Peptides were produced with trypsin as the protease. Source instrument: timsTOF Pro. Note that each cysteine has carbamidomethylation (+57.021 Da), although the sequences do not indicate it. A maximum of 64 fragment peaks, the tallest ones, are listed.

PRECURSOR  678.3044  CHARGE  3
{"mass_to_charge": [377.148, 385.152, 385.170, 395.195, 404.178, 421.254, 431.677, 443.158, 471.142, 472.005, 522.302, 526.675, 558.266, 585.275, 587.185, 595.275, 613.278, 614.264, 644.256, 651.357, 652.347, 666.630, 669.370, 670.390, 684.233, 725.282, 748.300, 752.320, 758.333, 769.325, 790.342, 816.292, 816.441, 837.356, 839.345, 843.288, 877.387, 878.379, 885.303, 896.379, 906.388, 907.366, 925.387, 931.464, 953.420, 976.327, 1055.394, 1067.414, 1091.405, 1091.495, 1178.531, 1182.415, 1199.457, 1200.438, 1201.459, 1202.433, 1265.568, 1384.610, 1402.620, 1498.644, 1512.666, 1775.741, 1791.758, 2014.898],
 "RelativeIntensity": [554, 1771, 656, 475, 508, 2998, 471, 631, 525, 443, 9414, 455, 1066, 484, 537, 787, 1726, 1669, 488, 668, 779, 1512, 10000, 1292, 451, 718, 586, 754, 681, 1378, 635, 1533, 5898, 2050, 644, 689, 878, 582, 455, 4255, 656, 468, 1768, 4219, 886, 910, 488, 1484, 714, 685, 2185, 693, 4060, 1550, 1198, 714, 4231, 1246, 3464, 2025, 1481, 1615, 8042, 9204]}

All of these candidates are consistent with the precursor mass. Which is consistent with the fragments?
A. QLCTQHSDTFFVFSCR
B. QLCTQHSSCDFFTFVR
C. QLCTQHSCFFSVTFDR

QLCTQHSSCDFFTFVR, labeled B.

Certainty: very strong, 99%
Ions assigned:
ion	m/z
b3-NH3+	385.152
y3+	421.254
y4+	522.302
b5-H2O+	613.278
b5-NH3+	614.264
y5-H2O+	651.357
y5-NH3+	652.347
y5+	669.370
y6+	816.441
b7-H2O+	837.356
y14++	896.379
b8-NH3+	925.387
y7+	931.464
y8+	1091.495
y9+	1178.531
b10-H2O+	1199.457
b10-NH3+	1200.438
y10+	1265.568
y11-H2O+	1384.610
y11+	1402.620
y12-H2O+	1512.666
y14+	1791.758